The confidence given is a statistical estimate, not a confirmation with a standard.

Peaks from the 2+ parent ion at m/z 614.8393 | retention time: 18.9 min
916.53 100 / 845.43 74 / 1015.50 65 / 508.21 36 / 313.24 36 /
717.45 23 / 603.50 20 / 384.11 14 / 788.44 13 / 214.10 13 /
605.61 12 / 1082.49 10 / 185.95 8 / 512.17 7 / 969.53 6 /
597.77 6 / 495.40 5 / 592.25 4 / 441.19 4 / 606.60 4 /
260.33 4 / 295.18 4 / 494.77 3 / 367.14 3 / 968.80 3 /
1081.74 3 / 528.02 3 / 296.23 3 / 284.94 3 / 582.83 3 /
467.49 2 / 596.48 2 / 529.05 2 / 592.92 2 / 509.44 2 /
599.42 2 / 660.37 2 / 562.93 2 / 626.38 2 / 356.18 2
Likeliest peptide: NVVAGANPM[+15.9949]VLK (confidence 99%)
Modifications: oxidation on M9
Molecular formula: C53H93N15O16S
Cleavages seen: 8 of 11
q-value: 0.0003
From protein: Chaperonin GroEL (groL, A0A1F2PEH1)
Protein positions: 105-116
Protein's organism: Acetobacterium wieringae
Measured neutral mass: 1227.664 Da
Fragment ions: 185.95 (a2) | 214.10 (b2) | 260.33 (y2) | 295.18 (b3-18) | 313.24 (b3) | 367.14 (b4-17) | 384.11 (b4) | 441.19 (b5) | 495.40 (b6-17) | 508.21 (y10^2) | 512.17 (b6) | 603.50 (y5) | 605.61 (p-18^2) | 626.38 (b7) | 717.45 (y6) | 788.44 (y7) | 845.43 (y8) | 916.53 (y9) | 969.53 (b10) | 1015.50 (y10) | 1082.49 (b11)

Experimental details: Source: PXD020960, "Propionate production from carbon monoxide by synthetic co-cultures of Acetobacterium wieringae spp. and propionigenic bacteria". Species listed for the study: Acetobacterium wieringae and Anaerotignum neopropionicum DSM 3847. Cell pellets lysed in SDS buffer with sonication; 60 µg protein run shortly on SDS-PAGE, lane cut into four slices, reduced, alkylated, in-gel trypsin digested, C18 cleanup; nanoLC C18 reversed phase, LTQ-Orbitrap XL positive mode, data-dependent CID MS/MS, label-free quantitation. Sample details: strain: Acetobacterium wieringae strain JM + Anaerotignum neopropionicum DSM 3847; material: cell pellet; treatment: carbon monoxide with 20 mM acetate; medium: basal medium with 1 mM formate, 0.1 g/L yeast extract, 20 mM acetate, CO/N2/CO2 (50:30:20) headspace; time: day 4; extract: SDS lysate, in-gel trypsin digest; fraction: gel slice 1. Protein digestion was performed with trypsin. These are CID spectra. The fragment scans are low resolution (about ±0.5 m/z).